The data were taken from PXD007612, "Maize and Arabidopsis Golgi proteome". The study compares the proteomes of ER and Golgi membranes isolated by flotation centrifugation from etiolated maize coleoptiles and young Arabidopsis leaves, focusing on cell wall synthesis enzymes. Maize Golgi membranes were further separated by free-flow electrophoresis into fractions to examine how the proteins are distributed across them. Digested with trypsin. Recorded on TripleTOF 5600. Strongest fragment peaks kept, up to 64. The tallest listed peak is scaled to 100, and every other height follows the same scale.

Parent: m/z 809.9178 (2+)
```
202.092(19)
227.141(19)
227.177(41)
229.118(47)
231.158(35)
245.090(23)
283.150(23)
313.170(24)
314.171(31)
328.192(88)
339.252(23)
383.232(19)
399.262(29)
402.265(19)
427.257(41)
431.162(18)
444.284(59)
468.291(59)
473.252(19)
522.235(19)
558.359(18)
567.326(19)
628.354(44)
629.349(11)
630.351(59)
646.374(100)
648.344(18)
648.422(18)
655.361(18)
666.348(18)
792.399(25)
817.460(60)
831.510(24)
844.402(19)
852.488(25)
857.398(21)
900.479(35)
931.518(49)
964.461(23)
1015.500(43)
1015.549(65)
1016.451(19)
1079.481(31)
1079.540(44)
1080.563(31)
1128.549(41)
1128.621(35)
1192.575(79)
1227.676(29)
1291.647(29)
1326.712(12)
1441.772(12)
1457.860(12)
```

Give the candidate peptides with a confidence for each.
IDVVIDM(ox)GNPFLNR
Conf.: high

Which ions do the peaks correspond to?
229.118 b2
314.171 int(DVV)
328.192 b3
399.262 a4
427.257 b4
629.349 y5-17
646.374 y5
655.361 b6
817.460 y7
900.479 y8-64
964.461 y8
1015.500 y9-64
1079.481 y9
1192.575 y10
1291.647 y11
1326.712 y12-64